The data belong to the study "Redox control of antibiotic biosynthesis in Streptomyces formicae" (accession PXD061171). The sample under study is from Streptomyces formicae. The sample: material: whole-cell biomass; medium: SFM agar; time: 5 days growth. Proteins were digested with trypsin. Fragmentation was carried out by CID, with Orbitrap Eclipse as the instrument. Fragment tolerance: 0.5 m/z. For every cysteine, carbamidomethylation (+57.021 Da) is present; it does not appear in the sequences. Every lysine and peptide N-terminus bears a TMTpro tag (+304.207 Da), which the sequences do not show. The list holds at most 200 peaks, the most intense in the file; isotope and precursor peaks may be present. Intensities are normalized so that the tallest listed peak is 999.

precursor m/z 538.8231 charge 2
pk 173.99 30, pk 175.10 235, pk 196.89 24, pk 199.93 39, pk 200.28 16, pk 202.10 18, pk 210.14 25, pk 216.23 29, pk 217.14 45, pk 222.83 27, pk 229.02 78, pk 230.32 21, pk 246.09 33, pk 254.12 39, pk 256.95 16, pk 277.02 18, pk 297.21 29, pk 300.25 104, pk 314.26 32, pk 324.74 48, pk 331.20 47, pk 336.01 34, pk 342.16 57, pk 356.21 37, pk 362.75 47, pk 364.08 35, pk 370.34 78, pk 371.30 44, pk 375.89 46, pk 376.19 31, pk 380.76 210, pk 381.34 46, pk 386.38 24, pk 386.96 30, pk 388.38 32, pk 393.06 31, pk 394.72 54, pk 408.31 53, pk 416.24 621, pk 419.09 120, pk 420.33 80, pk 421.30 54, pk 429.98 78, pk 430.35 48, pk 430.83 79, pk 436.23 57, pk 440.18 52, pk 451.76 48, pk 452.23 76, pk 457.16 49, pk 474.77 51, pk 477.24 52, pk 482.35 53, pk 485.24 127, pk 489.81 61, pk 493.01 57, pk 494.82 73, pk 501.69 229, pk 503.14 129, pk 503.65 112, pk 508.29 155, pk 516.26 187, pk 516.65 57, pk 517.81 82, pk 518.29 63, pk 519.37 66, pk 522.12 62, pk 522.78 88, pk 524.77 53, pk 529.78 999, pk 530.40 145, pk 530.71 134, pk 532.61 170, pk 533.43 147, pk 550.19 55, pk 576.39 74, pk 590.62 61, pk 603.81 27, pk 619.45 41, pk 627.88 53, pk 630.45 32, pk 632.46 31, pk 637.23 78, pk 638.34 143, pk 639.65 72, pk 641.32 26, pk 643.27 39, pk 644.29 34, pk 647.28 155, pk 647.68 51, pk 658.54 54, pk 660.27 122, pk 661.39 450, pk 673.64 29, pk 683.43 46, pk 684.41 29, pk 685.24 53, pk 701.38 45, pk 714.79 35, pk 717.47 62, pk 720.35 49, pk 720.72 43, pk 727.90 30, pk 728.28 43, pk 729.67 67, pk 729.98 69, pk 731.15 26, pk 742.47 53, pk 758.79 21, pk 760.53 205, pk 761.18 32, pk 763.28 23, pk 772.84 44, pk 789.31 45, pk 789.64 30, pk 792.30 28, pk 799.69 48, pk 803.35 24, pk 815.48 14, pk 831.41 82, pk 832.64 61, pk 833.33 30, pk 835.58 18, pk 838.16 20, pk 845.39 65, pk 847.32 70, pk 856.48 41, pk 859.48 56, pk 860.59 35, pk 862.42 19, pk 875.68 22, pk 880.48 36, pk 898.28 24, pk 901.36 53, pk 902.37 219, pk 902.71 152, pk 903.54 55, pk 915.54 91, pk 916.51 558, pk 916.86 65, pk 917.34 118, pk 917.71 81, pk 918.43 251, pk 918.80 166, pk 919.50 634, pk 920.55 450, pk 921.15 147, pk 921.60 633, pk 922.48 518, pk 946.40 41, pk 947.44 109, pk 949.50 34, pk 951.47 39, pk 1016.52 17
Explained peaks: 175.10 (y1), 246.09 (y2), 300.25 (y3-NH3), 416.24 (y4), 419.09 (b1), 529.78 (parent-H2O++), 661.39 (b3), 742.47 (b4-H2O), 760.53 (b4), 831.41 (b5), 902.37 (b6)
Peptide: NIEVAAR 98%
Mods: only the fixed ones
Elemental formula: C40[13C]7H82N12[15N]2O14
Theoretical neutral mass: 1075.6310 Da
Error: +0.6 ppm
Share of listed intensity explained: 22%
Bond coverage: 5 of 6
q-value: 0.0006
Order not shown by the fragments: I2-E3